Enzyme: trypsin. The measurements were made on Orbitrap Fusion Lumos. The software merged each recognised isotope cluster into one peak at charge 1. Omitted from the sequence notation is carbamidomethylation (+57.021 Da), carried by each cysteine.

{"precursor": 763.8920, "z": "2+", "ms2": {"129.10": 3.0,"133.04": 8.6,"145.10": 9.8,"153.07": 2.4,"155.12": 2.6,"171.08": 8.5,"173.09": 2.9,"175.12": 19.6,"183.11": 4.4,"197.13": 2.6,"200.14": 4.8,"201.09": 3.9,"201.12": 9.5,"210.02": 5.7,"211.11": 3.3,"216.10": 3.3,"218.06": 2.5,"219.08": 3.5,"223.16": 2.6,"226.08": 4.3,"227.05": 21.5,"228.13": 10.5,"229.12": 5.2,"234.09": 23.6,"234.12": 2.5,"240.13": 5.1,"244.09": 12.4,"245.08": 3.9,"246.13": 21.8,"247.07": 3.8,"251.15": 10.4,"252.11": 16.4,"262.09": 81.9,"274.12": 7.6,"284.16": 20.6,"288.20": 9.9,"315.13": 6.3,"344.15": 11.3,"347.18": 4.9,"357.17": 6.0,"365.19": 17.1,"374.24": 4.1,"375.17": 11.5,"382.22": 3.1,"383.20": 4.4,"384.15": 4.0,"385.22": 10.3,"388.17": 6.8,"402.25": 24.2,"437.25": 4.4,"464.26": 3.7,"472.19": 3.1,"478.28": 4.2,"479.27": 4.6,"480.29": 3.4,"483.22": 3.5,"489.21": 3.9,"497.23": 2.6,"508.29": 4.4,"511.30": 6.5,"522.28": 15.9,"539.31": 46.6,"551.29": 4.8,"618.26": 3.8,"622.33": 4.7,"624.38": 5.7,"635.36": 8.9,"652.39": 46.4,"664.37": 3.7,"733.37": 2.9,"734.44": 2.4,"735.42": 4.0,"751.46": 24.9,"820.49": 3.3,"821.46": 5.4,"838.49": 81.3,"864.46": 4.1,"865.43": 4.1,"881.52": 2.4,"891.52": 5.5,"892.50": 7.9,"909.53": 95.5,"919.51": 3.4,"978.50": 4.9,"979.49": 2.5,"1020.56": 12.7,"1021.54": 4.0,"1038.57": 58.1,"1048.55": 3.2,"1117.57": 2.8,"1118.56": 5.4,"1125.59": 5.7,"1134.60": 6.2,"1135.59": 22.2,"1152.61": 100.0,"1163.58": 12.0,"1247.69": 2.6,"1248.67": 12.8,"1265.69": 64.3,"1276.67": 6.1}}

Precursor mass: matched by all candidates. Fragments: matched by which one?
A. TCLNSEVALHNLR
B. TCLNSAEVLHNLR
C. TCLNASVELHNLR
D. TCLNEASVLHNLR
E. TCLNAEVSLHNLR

Candidate D. b and y ions matched in the spectrum: 11 for A, 12 for B, 11 for C, 15 for D and 12 for E.

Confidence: very strong
Peaks accounted for:
133.04,imm. C(cam)
173.09,int. EA-CO
175.12,y1
200.14,int. LN-CO
201.09,int. EA
216.10,int. NE-CO
223.16,int. LH-CO
226.08,int. NE-H2O
228.13,int. LN
234.09,a2
244.09,int. NE
246.13,int. CL-CO
251.15,int. LH
252.11,int. HN
262.09,b2
274.12,int. CL
288.20,y2
315.13,int. NEA
365.19,int. LHN
375.17,b3
385.22,y3-NH3
388.17,int. CLN
402.25,y3
437.25,int. SVLH
464.26,int. VLHN
478.28,int. LHNL
489.21,b4
522.28,y4-NH3
539.31,y4
618.26,b5
635.36,y5-NH3
652.39,y5
734.44,y6-NH3
751.46,y6
820.49,y7-H2O
821.46,y7-NH3
838.49,y7
891.52,y8-H2O
892.50,y8-NH3
909.53,y8
1020.56,y9-H2O
1021.54,y9-NH3
1038.57,y9
1134.60,y10-H2O
1135.59,y10-NH3
1152.61,y10
1247.69,y11-H2O
1248.67,y11-NH3
1265.69,y11